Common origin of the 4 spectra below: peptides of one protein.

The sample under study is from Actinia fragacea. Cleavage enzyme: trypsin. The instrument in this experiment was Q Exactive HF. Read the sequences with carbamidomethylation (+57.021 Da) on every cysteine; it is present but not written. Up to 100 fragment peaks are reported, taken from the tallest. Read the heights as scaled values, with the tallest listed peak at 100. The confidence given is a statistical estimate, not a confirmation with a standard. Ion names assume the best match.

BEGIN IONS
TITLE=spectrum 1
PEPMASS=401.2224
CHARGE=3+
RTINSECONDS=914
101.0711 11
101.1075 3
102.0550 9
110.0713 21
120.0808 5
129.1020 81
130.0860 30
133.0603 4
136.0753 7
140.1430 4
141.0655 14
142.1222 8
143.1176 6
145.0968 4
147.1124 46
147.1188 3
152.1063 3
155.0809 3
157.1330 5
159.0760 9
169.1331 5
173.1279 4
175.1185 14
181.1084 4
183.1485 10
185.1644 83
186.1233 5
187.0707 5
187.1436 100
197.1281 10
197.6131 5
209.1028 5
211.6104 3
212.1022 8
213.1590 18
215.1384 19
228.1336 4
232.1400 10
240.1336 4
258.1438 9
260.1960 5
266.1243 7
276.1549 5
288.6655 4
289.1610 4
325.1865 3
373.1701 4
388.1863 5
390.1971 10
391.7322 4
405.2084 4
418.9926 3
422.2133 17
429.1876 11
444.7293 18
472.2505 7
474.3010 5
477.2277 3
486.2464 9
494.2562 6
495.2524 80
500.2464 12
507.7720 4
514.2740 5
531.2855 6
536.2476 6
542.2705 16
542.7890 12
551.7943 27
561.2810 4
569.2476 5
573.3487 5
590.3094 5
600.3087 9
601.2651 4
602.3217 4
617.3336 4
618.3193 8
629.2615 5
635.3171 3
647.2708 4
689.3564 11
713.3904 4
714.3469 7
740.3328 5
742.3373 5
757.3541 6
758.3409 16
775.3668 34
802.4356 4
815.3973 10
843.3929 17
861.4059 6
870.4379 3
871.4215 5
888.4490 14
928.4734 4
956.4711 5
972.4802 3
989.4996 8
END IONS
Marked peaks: a(2) at 185.1644; y(1)-H2O at 129.1020; y(8) 2+ at 495.2524; y(1) at 147.1124; y(6) at 775.3668; y(1)-NH3 at 130.0860; y(9) 2+ at 551.7943; b(2) at 213.1590; y(7) 2+ at 444.7293; y(6)-NH3 at 758.3409; y(7) at 888.4490; y(9)-H2O 2+ at 542.7890; y(3) at 390.1971; y(8)-H2O 2+ at 486.2464; Imm-E at 102.0550; y(2)-H2O at 258.1438; y(8) at 989.4996; y(6)-H2O at 757.3541; y(6) 2+ at 388.1863; y(2) at 276.1549; y(7)-NH3 at 871.4215; y(3)-NH3 at 373.1701; Imm-K at 101.1075; y(7)-H2O at 870.4379; y(8)-NH3 at 972.4802
Possible identities: {"VLTINRDNEK": "secure, 99%"}

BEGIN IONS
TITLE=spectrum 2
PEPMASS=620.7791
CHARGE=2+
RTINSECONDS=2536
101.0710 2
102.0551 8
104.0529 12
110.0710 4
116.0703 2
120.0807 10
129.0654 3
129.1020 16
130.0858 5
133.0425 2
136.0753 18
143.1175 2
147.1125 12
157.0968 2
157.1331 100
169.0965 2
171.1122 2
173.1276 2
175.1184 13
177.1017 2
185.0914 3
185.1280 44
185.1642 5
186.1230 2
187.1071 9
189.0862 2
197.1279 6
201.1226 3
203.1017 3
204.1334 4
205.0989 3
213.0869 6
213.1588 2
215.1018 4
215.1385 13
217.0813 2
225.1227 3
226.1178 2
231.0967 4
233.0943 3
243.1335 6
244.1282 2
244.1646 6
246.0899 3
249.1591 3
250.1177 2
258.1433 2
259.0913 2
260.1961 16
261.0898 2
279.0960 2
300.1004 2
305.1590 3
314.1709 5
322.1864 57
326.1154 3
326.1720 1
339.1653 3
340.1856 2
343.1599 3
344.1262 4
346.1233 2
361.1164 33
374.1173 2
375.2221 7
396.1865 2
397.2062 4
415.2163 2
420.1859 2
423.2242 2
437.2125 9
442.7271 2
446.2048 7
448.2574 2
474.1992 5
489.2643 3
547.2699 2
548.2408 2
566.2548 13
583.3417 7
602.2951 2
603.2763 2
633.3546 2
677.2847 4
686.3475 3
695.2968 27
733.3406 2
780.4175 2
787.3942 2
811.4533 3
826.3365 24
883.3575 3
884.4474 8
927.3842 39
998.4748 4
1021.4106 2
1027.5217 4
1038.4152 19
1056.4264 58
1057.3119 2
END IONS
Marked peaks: a(2) at 157.1331; y(8) at 1056.4264; y(2) at 322.1864; b(2) at 185.1280; y(7) at 927.3842; y(5) at 695.2968; y(6) at 826.3365; y(8)-H2O at 1038.4152; y(4) at 566.2548; y(1) at 175.1184; IE-CO internal at 215.1385; Imm-M at 104.0529; Imm-F at 120.0807; y(3) at 437.2125; Imm-E at 102.0551; ET-H2O internal at 213.0869; IE internal at 243.1335; b(3) at 314.1709; b(4)-H2O at 397.2062; ET internal at 231.0967; y(5)-H2O at 677.2847; TM internal at 233.0943; ET-CO internal at 203.1017; TM-CO internal at 205.0989; IE-H2O internal at 225.1227; y(2)-NH3 at 305.1590; b(4) at 415.2163; ME internal at 261.0898; EE internal at 259.0913; y(4)-H2O at 548.2408; y(3)-NH3 at 420.1859; EED internal at 374.1173
Possible identities: {"AIETMEEDFR": "secure, 99%"}

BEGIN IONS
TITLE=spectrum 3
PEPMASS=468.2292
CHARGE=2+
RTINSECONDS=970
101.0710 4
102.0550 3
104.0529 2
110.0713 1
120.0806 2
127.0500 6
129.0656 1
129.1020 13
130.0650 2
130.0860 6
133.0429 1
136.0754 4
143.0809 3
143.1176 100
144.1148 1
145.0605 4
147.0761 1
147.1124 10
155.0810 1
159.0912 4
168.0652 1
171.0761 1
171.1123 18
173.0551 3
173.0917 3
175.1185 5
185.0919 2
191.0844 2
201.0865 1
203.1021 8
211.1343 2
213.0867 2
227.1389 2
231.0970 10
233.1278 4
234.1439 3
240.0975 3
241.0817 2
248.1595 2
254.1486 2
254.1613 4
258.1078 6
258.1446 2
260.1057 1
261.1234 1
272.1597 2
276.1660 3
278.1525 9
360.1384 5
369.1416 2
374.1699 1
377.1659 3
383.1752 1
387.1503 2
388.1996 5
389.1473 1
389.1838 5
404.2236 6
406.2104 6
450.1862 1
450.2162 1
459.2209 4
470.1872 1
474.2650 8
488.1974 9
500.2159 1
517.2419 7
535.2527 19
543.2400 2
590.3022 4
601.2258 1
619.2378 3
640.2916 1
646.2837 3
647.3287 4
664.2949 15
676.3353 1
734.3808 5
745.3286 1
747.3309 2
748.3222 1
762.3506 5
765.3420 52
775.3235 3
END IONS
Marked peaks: a(2) at 143.1176; y(6) at 765.3420; y(4) at 535.2527; b(2) at 171.1123; y(5) at 664.2949; y(1)-H2O at 129.1020; y(1) at 147.1124; TE internal at 231.0970; TEEQ internal at 488.1974; y(2) at 278.1525; TE-CO internal at 203.1021; y(4)-H2O at 517.2419; y(3) at 406.2104; y(1)-NH3 at 130.0860; EQ internal at 258.1078; y(3)-NH3 at 389.1838; y(3)-H2O at 388.1996; TEE internal at 360.1384; Imm-Q at 101.0710; precursor-H2O 2+ at 459.2209; y(5)-H2O at 646.2837; EQ-H2O internal at 240.0975; Imm-E at 102.0550; Imm-M at 104.0529; TE-H2O internal at 213.0867; EEQ internal at 387.1503; EEQ-H2O internal at 369.1416; y(6)-H2O at 747.3309; b(3) at 272.1597; b(3)-H2O at 254.1486; y(6)-NH3 at 748.3222; y(6) 2+ at 383.1752; y(2)-NH3 at 261.1234; y(6)-H2O 2+ at 374.1699; b(6)-H2O at 640.2916; EQM internal at 389.1473; QM internal at 260.1057
Possible identities: {"GITEEQMK": "secure, 99%"}

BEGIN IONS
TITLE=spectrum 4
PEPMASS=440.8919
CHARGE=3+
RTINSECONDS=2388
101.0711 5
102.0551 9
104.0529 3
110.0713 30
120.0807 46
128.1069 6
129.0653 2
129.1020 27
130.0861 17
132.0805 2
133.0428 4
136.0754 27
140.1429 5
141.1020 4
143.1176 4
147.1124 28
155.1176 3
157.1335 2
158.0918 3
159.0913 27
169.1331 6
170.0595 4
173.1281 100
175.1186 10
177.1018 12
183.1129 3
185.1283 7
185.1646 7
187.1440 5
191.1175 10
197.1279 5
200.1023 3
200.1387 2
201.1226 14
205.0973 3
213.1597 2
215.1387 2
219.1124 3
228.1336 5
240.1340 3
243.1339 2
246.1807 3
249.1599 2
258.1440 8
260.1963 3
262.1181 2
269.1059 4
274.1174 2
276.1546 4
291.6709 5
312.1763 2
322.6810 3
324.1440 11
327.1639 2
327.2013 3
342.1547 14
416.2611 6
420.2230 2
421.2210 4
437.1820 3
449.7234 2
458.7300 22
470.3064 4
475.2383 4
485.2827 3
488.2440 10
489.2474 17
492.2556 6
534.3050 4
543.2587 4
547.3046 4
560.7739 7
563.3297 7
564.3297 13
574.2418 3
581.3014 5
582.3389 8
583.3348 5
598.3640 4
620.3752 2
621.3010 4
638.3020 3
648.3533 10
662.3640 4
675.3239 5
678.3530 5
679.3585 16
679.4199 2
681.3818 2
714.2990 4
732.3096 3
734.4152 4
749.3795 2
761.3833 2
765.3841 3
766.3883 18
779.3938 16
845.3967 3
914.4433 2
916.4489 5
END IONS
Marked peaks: a(2) at 173.1281; Imm-F at 120.0807; Imm-H at 110.0713; y(1) at 147.1124; y(1)-H2O at 129.1020; y(8) 2+ at 458.7300; y(1)-NH3 at 130.0861; y(7) at 779.3938; b(2) at 201.1226; GFH internal at 342.1547; GF-CO internal at 177.1018; y(6) at 648.3533; Imm-E at 102.0551; b(3) at 258.1440; y(10) 2+ at 560.7739; y(8) at 916.4489; TL-CO internal at 187.1440; TL-H2O internal at 197.1279; y(5) at 547.3046; y(2) at 276.1546; HM internal at 269.1059; b(3)-H2O at 240.1340; b(2)-H2O at 183.1129; GF internal at 205.0973; Imm-M at 104.0529; TL internal at 215.1387; y(7)-H2O at 761.3833; LE internal at 243.1339; y(8)-H2O 2+ at 449.7234
Possible identities: {"SIGFHMTGTLEK": "secure, 99%"}

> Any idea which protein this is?
Alpha-actinin-1-like (LOC116297027, A0A6P8HXB0, Actinia tenebrosa).

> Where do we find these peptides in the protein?
AIETMEEDFR (47-56), VLTINRDNEK (260-269), SIGFHMTGTLEK (643-654), GITEEQMK (730-737).

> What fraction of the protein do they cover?
5% of the sequence (40 out of 880 residues).